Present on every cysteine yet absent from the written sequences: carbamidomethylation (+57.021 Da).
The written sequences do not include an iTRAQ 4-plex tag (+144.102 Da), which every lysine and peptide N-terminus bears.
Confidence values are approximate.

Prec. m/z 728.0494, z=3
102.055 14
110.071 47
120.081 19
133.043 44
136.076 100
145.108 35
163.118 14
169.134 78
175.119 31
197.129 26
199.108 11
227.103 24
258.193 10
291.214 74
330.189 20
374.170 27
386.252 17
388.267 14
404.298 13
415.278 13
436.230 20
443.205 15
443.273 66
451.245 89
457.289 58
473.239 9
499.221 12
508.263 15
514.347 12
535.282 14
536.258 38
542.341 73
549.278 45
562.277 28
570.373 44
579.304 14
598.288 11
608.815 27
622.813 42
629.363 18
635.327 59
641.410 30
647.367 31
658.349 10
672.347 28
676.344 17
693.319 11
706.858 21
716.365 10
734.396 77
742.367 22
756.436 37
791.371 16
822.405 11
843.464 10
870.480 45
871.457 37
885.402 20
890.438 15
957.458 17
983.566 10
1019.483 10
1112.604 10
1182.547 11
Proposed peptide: GQLVVDNLEINTYQCK
Estimated probability: 99%
Theoretical neutral mass: 2181.1343 Da; Precursor error: -3.6 ppm; Backbone bonds with an ion: 13 of 15; Protein: Glyceraldehyde-3-phosphate dehydrogenase, testis-specific (Gapdhs, Q64467); Position in protein: 168-183; Taxon: Mus musculus; Cleavage: one end was not made by the enzyme; Residues the ladder does not order: G1-Q2, N11-T12
Fragment matches: 102.06 imm E, 133.04 imm C(cam), 136.08 imm Y, 145.11 whole tag, 291.21 y1, 330.19 b2, 415.28 a3, 443.27 b3, 451.25 y2, 514.35 a4, 542.34 b4, 562.28 y3-NH3, 579.30 y3, 641.41 b5, 742.37 y4, 756.44 b6, 870.48 b7, 957.46 y6, 983.57 b8, 1112.60 b9, 1182.55 y8-NH3

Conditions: The biological material was derived from Mus musculus. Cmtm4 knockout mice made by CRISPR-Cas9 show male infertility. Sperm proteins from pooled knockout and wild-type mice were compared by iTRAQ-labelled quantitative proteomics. Recorded for this sample: material: sperm; itraq mix: Cmtm4 knockout and wild type. Enzyme: trypsin. Run on Q Exactive.